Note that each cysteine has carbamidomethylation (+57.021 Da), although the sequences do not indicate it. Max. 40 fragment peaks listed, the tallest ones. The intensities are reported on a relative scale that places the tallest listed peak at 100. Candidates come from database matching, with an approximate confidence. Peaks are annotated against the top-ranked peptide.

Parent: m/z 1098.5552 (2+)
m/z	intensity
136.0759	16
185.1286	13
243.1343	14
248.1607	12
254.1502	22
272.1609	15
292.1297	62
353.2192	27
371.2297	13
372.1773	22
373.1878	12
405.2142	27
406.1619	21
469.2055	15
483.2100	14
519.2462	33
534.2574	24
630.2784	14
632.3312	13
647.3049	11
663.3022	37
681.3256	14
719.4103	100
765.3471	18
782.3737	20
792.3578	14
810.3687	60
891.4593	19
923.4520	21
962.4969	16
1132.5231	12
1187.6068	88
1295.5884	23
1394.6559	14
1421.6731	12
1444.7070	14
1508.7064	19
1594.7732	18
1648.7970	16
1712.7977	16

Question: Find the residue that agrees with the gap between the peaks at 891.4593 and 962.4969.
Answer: A difference of 71.0376 is observed; it matches alanine (A), residue mass 71.0371.

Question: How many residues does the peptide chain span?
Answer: Residue count: 21.

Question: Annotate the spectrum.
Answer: 248.1607 y2 | 719.4103 y6 | 891.4593 y8 | 962.4969 y9 | 1187.6068 y11 | 1421.6731 y13 | 1508.7064 y14 | 1712.7977 y16 | 185.1286 b2 | 272.1609 b3 | 371.2297 b4 | 1444.7070 y14-CH4SO | 1648.7970 y16-CH4SO | 254.1502 b3-H2O | 353.2192 b4-H2O | 292.1297 GFS internal | 373.1878 PFQ internal | 405.2142 LGFS internal | 469.2055 PQAGD internal

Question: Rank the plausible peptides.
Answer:
1. AISVLGFSSM[Oxidation]PQAGDPFQVTK | 0.99

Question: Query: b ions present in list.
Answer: b2, b3 and b4.

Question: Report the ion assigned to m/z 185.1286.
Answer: At m/z 185.1286: b2, corresponding to the first 2 residues (AI), charge 1+.

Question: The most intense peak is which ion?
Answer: The peak at m/z 719.4103 is the ion y6, which here means the last 6 residues (PFQVTK), charge 1+.